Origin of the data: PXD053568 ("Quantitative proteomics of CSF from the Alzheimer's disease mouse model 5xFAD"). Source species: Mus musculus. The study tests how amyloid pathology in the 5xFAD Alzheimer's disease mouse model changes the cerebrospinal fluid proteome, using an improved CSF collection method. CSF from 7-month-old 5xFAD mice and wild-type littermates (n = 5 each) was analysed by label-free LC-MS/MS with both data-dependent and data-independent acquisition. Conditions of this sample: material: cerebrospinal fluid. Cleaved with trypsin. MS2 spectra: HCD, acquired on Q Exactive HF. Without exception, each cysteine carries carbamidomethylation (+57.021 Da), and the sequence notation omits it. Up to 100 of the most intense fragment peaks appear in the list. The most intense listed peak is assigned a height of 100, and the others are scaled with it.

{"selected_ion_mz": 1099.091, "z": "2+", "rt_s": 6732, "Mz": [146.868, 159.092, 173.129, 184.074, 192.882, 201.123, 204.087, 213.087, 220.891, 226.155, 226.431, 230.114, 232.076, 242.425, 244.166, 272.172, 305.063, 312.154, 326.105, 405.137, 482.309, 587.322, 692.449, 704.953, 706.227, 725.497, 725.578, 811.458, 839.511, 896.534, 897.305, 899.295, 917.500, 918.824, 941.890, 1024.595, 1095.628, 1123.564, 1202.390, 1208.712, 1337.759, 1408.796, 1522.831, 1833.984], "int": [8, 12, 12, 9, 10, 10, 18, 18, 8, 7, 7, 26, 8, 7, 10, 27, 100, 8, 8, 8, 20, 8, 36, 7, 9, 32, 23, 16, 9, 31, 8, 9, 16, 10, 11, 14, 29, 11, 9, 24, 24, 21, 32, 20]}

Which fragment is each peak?
272.172 = y2 +PR, 482.309 = y4 +PL, 692.449 = y6 +PL, 839.511 = y7 +F, 896.534 = y8 +G, 1024.595 = y9 +Q, 1095.628 = y10 +A, 1208.712 = y11 +L, 1337.759 = y12 +E, 1408.796 = y13 +A, 1522.831 = y14 +N, 811.458 = y15++ +V, 1833.984 = y17 +PD, 917.500 = y17++, 201.123 = b2 +SL, 173.129 = a2, 213.087 = int PD, 312.154 = int PDV

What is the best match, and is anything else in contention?
SLYPDVNAELAQGFPLPLPR [almost certain, 99%]